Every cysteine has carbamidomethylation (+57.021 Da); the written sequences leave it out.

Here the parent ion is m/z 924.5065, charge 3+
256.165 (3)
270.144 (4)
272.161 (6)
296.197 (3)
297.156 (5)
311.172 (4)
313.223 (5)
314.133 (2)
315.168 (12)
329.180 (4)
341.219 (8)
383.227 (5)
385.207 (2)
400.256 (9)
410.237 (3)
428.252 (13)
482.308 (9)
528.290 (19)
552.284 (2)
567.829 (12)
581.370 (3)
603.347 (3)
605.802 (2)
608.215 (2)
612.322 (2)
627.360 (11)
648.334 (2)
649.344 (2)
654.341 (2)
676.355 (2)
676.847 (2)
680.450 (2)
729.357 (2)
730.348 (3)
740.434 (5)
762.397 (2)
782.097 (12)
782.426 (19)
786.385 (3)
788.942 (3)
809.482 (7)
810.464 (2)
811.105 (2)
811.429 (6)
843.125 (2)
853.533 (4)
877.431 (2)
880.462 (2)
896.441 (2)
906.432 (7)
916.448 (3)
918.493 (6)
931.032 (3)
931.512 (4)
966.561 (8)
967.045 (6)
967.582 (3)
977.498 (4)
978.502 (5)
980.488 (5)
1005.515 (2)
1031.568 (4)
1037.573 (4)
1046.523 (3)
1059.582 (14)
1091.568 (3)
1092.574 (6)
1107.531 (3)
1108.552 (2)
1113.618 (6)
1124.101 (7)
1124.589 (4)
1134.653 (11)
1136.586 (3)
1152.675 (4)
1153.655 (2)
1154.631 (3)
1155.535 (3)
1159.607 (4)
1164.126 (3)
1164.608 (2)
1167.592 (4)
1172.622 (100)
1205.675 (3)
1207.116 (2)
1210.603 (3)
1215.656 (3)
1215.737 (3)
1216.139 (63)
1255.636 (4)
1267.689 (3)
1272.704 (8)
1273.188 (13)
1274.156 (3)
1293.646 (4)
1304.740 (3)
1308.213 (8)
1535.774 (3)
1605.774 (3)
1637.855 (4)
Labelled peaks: y4 482.308 | y5 +V 581.370 | y6 +V 680.450 | y7 +E 809.482 | y10 +PLD 1134.653 | y10^2 567.829 | y11 +A 1205.675 | y11^2 603.347 | y12 +V 1304.740 | y17^2 931.032 | y18^2 +A 966.561 | y20^2 +GE 1059.582 | y21^2 +E 1124.101 | y22^2 +P 1172.622 | y23^2 +S 1216.139 | y24^2 +L 1272.704 | y25^2 +A 1308.213 | b4 341.219 | b5 +S 428.252 | b7 +PE 654.341 | b17 1637.855 | b21^2 1046.523 | y22-NH3^2 1164.126 | y23-H2O^2 1207.116 | b5-H2O 410.237 | b23-H2O^2 1136.586 | a4 313.223 | a5 400.256 | prec-H2O^3 918.493 | ALS internal 272.161 | VVP internal 296.197 | SPE internal 314.133
Putative IDs: {"GVALSPEGEATALRDVAPLDEVVPLPR": "high, 99%"}
Chemical formula: C122H203N33O40 | Monoisotopic mass: 2770.4865 Da | Mass error: +4.0 ppm | Bonds covered: 15 of 26 | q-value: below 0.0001 | From protein: Peptidase, M24 (Methionyl aminopeptidase 1) family (MXAN_0764, Q1DE93) | Location: 134-160 | Species: Myxococcus xanthus | Residues whose order the peaks leave open: G1-V2, G8-E9, T11-D15, P18-D20, P24-R27

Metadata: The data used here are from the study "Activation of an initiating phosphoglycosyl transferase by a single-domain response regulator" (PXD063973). Taxonomy: Myxococcus xanthus DK 1622. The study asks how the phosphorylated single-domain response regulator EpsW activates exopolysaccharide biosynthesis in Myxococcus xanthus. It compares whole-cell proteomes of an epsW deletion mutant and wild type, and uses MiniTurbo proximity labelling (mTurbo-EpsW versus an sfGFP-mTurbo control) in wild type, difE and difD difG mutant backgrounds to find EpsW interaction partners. Protein digestion was performed with trypsin. Precursors were fragmented using HCD; instrument: Orbitrap Exploris 480.